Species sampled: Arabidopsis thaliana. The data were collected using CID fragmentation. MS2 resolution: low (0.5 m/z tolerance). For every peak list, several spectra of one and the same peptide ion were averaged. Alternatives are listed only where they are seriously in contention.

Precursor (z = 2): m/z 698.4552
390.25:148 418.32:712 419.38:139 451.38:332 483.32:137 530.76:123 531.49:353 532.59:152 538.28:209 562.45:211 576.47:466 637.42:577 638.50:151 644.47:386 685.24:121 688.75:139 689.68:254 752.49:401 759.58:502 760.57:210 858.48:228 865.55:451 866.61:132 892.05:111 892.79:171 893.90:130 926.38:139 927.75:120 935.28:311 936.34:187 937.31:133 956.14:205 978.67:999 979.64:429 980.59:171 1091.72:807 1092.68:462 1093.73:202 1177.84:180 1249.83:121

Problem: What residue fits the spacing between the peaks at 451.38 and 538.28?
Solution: The interval measures 86.90 and matches serine (S), residue mass 87.03.

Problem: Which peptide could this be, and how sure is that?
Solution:
- (itraq8)-ILIDVSK(itraq8) (99%)

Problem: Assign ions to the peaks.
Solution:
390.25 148 a1
418.32 712 b1
419.38 139 b1 isotope
451.38 332 y1
483.32 137 ?
530.76 123 ?
531.49 353 b2
532.59 152 b2 isotope
538.28 209 y2
562.45 211 ?
576.47 466 ?
637.42 577 y3
638.50 151 y3 isotope
644.47 386 b3
685.24 121 ?
688.75 139 ?
689.68 254 precursor-H2O(2+)
752.49 401 y4
759.58 502 b4
760.57 210 b4 isotope
858.48 228 b5
865.55 451 y5
866.61 132 y5 isotope
892.05 111 ?
892.79 171 ?
893.90 130 ?
926.38 139 ?
927.75 120 ?
935.28 311 ?
936.34 187 ?
937.31 133 ?
956.14 205 ?
978.67 999 y6
979.64 429 y6 isotope
980.59 171 ?
1091.72 807 ?
1092.68 462 ?
1093.73 202 ?
1177.84 180 ?
1249.83 121 ?

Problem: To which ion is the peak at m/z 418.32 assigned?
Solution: m/z 418.32 is labelled b1, which refers to the first residue (I), charge 1+.

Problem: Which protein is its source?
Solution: Glycolate oxidase 1 (GLO1, Q9LRR9), residues 51 to 57 (other genes whose proteins hold it: 1).

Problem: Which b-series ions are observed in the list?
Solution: b1, b2, b3, b4 and b5.

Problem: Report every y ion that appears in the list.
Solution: y1, y2, y3, y4, y5 and y6.